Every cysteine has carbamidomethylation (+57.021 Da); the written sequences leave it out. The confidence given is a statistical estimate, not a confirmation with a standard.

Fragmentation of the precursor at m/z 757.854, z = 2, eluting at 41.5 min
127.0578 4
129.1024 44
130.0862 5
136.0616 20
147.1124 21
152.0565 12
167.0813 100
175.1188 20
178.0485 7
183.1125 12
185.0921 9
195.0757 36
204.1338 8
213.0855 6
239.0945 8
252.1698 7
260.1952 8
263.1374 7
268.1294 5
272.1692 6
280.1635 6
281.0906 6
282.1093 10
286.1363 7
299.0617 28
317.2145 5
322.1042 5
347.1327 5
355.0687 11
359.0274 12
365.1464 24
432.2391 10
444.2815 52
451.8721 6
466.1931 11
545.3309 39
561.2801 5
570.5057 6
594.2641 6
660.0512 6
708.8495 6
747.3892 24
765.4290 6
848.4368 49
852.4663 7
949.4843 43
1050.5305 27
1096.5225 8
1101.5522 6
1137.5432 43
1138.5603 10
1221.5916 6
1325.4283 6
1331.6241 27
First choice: LS(+79.97)PSTTTSDTPSLK
Confidence in the match: secure
Theoretical neutral mass: 1513.6913 Da
Share of listed intensity explained: 39%
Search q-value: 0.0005
Protein match: Phosphatase and actin regulator (Phactr2, Q91VK6)
Residues: 320-333
Species: Mus musculus
Observed mass: 1513.693 Da
Residues the ladder does not order: L1-S2, P3-S4, S8-D9, P11-S12
Peaks accounted for:
| m/z | ion |
|---|---|
| 444.2815 | y4 |
| 848.4368 | y8 |
| 129.1024 | y1-H2O |
| 949.4843 | y9 |
| 545.3309 | y5 |
| 1050.5305 | y10 |
| 747.3892 | y7 |
| 147.1124 | y1 |
| 183.1125 | b2-H3PO4 |
| 260.1952 | y2 |
| 281.0906 | b2 |
| 280.1635 | b3-H3PO4 |
| 130.0862 | y1-NH3 |

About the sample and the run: The sample was obtained from Mus musculus. Recorded for this sample: material: CD11b+ myeloid bone marrow cells; genotype: Ptpn11 D61G heterozygous; time: 2 h; medium: serum-free medium; extract: TiO2-enriched phosphopeptides. Peptides were produced with trypsin as the protease. Recorded on Q Exactive.